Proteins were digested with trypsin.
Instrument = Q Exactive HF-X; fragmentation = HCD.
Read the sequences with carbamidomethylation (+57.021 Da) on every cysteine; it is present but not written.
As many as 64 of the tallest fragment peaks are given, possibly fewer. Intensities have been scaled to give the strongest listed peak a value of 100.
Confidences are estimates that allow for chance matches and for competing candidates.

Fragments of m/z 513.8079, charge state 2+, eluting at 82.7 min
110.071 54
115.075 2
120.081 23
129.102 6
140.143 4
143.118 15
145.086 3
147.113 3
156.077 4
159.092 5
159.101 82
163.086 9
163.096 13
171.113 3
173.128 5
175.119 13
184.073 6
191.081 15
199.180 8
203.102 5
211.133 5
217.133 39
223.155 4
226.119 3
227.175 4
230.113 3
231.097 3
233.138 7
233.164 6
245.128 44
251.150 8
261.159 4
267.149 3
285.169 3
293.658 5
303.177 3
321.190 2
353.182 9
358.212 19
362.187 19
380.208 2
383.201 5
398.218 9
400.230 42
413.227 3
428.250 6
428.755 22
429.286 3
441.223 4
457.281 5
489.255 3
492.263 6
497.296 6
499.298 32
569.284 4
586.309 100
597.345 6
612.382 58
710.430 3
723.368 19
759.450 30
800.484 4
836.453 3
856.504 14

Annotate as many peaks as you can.
y1+ +R 175.119 | y3+ +GA 303.177 | y4+ +P 400.230 | y5+ +V 499.298 | y6+ +I 612.382 | y7+ +F 759.450 | y8+ +P 856.504 | y8++ 428.755 | b2+ +GI 171.113 | y3-H2O+ 285.169 | y4-NH3+ 383.201 | a2+ 143.118 | int(PGA) 226.119 | int(IPF) 358.212 | int(PFIV) 457.281 | F immonium 120.081

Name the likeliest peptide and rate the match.
GIPFIVPGAR (confidence 99%)

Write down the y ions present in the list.
y1, y3, y4, y5, y6, y7 and y8.

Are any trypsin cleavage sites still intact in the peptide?
It has none.

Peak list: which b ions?
b2.